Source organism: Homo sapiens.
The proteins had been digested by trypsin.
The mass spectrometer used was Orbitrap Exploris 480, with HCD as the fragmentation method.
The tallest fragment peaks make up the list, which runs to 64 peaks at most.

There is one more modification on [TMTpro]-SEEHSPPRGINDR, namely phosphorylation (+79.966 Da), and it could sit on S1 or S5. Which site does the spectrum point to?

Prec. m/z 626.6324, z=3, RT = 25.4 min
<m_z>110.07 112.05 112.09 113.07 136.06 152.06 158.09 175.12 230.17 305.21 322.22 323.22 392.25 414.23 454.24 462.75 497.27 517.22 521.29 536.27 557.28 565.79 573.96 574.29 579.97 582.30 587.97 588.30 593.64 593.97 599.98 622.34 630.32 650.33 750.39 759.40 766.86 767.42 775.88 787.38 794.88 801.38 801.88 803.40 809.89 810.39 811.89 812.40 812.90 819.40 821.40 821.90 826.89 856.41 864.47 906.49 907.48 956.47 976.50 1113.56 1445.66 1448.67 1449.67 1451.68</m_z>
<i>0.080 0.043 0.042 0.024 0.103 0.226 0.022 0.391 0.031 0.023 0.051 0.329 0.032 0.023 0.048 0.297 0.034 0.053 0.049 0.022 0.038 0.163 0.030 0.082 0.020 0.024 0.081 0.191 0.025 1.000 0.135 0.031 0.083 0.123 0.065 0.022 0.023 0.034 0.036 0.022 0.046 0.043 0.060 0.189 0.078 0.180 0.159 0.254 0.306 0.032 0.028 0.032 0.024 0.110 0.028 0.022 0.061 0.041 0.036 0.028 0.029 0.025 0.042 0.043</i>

Modification at S5 explains b1 at 392.25, b2 at 521.29 and b3 at 650.33; modification at S1 does not. The answer is S5, corresponding to [TMTpro]-SEEHS[Phospho]PPRGINDR.

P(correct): 0.99
Assignments: 593.97: precursor-98^3, 175.12: y1, 462.75: y8^2, 803.40: b12-98^2, 565.79: y10-98^2, 650.33: b3, 856.41: b5-98, 630.32: y11-98^2, 574.29: y5, 110.07: immonium H, 907.48: y8-17, 517.22: b6-18^2, 521.29: b2, 454.24: y8-17^2, 794.88: b11^2, 112.09: immonium R-17, 497.27: y9-98^2, 392.25: b1, 622.34: a3, 414.23: y7^2, 305.21: whole tag, 787.38: b4, 906.49: y8-18, 759.40: a4, 158.09: y1-17